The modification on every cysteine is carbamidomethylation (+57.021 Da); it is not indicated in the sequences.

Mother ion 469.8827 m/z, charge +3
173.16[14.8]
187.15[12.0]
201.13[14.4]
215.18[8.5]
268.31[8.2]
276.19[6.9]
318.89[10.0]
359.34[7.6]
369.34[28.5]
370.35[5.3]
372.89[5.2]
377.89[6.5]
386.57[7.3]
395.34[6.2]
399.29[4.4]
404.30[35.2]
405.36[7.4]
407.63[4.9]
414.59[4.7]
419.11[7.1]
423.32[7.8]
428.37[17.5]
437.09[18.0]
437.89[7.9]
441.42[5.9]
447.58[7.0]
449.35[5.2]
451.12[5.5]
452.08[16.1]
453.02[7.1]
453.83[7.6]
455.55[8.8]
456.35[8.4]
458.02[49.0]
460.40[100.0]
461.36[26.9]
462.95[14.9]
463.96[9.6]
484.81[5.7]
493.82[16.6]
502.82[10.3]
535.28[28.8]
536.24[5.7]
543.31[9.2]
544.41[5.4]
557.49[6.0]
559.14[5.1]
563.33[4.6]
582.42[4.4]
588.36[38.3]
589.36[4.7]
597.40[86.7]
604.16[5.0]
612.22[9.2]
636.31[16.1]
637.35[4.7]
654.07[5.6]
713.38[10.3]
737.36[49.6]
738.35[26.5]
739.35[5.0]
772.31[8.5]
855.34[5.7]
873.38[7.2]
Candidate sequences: {"TLSHSDMTMQTR": "99%"}
Modifications: none | Formula: C55H94N18O21S2 | Theoretical neutral mass: 1406.6282 Da | Mass error: -1.4 ppm | Share of listed intensity explained: 39% | Bond coverage: 6 of 11 | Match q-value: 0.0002 | Precursor neutral mass: 1406.626 Da | Order taken from the database: S3-M7, T11-R12
Fragment matches:
a2	187.15
b2	215.18
y4²⁺	268.31
y2	276.19
y5²⁺	318.89
y3	404.30
y3+i	405.36
b8-H2O²⁺	428.37
b8²⁺	437.09
b9-H2O²⁺	493.82
b9²⁺	502.82
y4	535.28
y4+i	536.24
y10-H2O²⁺	588.36
y10²⁺	597.40
y5	636.31
y5+i	637.35
y11²⁺	654.07
b7	772.31
b8-H2O	855.34
b8	873.38

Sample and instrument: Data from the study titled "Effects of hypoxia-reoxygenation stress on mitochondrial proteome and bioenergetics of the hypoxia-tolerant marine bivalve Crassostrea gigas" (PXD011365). The sample comes from Magallana gigas. Sample details: material: gill mitochondria; extract: phosphoprotein-enriched mitochondrial proteins. Peptides were generated by digestion with trypsin. Peptide fragmentation: CID. Low-resolution MS/MS; allow 0.5 m/z on fragment masses.